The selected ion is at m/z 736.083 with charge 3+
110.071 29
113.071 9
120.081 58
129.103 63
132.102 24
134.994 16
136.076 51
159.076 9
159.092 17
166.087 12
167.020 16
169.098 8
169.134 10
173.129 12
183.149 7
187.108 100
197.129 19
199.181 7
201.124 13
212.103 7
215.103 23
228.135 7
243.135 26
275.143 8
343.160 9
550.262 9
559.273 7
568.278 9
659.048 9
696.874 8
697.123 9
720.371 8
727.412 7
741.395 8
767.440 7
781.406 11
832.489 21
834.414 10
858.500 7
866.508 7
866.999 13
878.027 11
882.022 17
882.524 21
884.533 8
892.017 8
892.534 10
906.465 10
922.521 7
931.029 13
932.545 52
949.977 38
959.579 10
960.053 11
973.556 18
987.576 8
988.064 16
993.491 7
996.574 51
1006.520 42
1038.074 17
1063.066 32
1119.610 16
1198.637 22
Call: DVQTVAQRLKFRLNLYEL
Reliability: 0.90
Elemental formula: C100H164N28O28
Calculated mass: 2205.2270 Da
Matched intensity: 48%
Cleavages seen: 7 of 17
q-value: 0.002
Protein match: Proteasome subunit beta type-3 (PSMB3, P49720)
Observed mass: 2205.227 Da
Residues whose order the peaks leave open: D1-V2, A6-L15
Assigned peaks: 132.10 [y1 +L], 832.49 [y13 2+], 882.02 [y14 2+ +V], 932.55 [y15 2+ +T], 996.57 [y16 2+ +Q], 215.10 [b2 +DV], 343.16 [b3 +Q], 892.02 [b15 2+], 973.56 [b16 2+ +Y], 1038.07 [b17 2+ +E], 243.14 [y2-H2O], 987.58 [y16-H2O 2+], 988.06 [y16-NH3 2+], 187.11 [a2], 173.13 [int(TV-CO)], 201.12 [int(TV)], 228.14 [int(VQ)], 120.08 [imm(F)], 136.08 [imm(Y)], 882.52 [y14 2+ 13C]

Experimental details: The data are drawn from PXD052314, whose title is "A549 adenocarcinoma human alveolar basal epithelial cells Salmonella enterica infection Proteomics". Species listed for the study: Escherichia coli and Homo sapiens. Sample conditions: strain: A549; material: cells. The peptides went into the measurement without being digested by a protease. The fragmentation method was HCD, and the measurements were made on Orbitrap Exploris 480.